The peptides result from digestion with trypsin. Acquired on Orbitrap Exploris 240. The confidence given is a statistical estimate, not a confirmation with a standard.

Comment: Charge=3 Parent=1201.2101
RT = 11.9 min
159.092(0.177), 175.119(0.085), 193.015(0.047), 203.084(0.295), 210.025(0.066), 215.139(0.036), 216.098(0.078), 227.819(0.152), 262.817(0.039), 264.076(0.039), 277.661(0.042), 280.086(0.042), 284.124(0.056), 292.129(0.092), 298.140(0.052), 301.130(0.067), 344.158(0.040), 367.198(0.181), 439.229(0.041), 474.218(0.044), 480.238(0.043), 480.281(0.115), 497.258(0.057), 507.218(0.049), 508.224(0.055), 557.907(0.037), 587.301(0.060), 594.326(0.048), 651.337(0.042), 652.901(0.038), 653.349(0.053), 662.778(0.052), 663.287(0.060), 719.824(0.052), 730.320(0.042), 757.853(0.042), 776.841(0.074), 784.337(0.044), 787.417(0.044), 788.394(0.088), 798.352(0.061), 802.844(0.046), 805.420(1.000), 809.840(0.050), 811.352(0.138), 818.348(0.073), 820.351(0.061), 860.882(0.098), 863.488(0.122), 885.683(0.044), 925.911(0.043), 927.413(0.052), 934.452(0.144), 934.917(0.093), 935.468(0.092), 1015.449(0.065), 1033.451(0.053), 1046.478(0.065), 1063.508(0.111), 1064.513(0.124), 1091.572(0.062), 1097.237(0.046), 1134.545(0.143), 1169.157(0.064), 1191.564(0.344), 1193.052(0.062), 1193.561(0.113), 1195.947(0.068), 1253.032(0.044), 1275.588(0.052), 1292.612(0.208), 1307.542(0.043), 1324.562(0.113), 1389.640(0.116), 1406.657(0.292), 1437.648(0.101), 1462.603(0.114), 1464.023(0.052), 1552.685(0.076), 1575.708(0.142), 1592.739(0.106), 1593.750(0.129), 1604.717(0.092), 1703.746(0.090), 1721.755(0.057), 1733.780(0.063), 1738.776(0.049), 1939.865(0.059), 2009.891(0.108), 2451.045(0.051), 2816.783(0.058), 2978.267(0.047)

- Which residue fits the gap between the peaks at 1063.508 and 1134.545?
  Gap 71.037: alanine (A), residue mass 71.037.

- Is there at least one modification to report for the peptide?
  None.

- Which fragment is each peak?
  y(3) +GYK 367.198
y(4) +L 480.281
y(5) +N 594.326
y(8) +PGG 805.420
y(10) +EE 1063.508
y(11) +A 1134.545
y(12) +G 1191.564
y(13) +T 1292.612
y(14) +N 1406.657
y(15) +W 1592.739
b(2) +YQ 292.129
b(4) +NT 507.218
b(7) +PGH 798.352
b(11) 1324.562
b(11) 2+ 662.778
b(12) +I 1437.648
b(13) +D 1552.685
b(13) 2+ 776.841
b(14) 2+ +S 820.351
b(15) +V 1738.776
b(18) +EAA 2009.891
y(8)-NH3 788.394
y(10)-NH3 1046.478
y(13)-NH3 1275.588
y(14)-NH3 1389.640
y(15)-NH3 1575.708
b(9)-NH3 2+ 508.224
b(11)-NH3 1307.542
b(14)-H2O 2+ 811.352
b(15)-NH3 1721.755
b(15)-H2O 2+ 860.882
b(22)-NH3 2451.045
int NT 216.098
int EPG 284.124
int WN 301.130
int QNT 344.158
int PGGNL 439.229
imm(W) 159.092
y(10) isotope 1064.513
y(15) isotope 1593.750

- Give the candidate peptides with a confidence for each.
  {"YQNTPGHSFYEIDSVEAAWNTGAEEPGGNLGYK": "99%"}